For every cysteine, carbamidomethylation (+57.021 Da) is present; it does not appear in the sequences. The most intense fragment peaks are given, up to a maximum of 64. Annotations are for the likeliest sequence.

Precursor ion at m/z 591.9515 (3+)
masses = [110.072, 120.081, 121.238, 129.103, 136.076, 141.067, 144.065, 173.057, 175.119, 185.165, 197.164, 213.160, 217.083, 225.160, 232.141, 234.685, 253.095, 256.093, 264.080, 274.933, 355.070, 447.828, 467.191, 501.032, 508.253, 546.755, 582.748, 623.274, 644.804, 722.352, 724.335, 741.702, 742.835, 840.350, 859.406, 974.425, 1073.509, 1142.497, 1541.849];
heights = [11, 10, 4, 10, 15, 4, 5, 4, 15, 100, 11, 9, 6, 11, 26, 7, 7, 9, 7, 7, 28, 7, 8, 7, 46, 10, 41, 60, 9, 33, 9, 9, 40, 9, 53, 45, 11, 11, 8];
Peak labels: 175.119: y(1)+ +R; 232.141: y(2)+ +G; 508.253: y(4)+ +FE; 623.274: y(5)+ +D; 722.352: y(6)+ +V; 859.406: y(7)+ +H; 974.425: y(8)+ +D; 1073.509: y(9)+ +V; 644.804: y(11)++ +TN; 213.160: b(2)+ +VI; 185.165: a(2)+; 217.083: internal DT; 253.095: internal DH; 467.191: internal DHVD; 110.072: Imm-H; 120.081: Imm-F
Rank 1: VIDTGTNVDHVDFEGR (99%)
Modifications: none; Elemental formula: C75H116N22O28; Calculated monoisotopic mass: 1772.8329 Da; Precursor mass error: -0.2 ppm; Explained intensity: 62%; Bonds covered: 10 of 15; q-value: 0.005; Measured neutral mass: 1772.833 Da; Order not fixed by the main ion series: V1-I2, D3-G5, T6-N7, F13-E14

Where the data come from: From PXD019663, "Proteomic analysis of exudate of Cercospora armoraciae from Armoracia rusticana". Sample: Cercospora armoraciae. Enzymatic digestion was performed using trypsin. Acquisition instrument: Orbitrap Fusion Lumos.